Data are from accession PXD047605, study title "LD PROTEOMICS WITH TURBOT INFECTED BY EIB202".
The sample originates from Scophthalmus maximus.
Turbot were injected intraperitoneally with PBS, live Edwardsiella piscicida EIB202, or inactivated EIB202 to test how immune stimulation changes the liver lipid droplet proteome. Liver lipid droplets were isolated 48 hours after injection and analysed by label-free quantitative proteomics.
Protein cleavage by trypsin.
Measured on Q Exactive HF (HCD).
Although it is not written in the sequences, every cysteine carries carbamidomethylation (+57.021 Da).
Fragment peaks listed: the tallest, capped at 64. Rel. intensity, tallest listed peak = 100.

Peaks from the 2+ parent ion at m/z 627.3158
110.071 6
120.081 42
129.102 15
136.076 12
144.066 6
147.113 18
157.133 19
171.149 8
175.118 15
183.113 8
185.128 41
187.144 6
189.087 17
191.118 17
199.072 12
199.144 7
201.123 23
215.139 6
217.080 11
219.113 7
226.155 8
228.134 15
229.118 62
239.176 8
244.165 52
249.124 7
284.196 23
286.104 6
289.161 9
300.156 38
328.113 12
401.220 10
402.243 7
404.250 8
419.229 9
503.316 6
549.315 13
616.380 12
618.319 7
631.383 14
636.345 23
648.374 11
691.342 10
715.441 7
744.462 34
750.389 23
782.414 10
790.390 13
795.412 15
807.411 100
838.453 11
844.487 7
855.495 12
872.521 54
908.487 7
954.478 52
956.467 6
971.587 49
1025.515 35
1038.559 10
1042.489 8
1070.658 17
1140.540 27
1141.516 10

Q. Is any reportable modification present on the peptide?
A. Yes, namely deamidation on N2.

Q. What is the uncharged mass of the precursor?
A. M = (m/z − 1.00728) × 2 = 1252.617 Da.

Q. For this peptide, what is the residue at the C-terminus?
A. The residue is arginine (R).

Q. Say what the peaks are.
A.
- 807.411: y7
- 229.118: b2
- 954.478: y8
- 120.081: immonium F
- 300.156: b3
- 1025.515: y9
- 1140.540: y10
- 636.345: y5
- 750.389: y6
- 201.123: a2
- 191.118: internal AF-CO
- 228.134: internal LN
- 175.118: y1
- 790.390: y7-NH3
- 549.315: y4
- 289.161: y2
- 402.243: y3
- 219.113: internal AF

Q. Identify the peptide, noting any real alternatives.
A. LN[+0.9840]AFGNSFLNR (high, 99%)

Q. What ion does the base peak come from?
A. Assignment for m/z 807.411: y7, i.e. the last 7 residues (GNSFLNR), charge 1+.

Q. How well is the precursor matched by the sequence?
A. With a calculated m/z of 627.3173, the error comes to -2.4 ppm.

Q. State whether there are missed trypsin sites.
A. Count: 0.

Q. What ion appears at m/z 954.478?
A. The ion at m/z 954.478 is y8, corresponding to the last 8 residues (FGNSFLNR), charge 1+.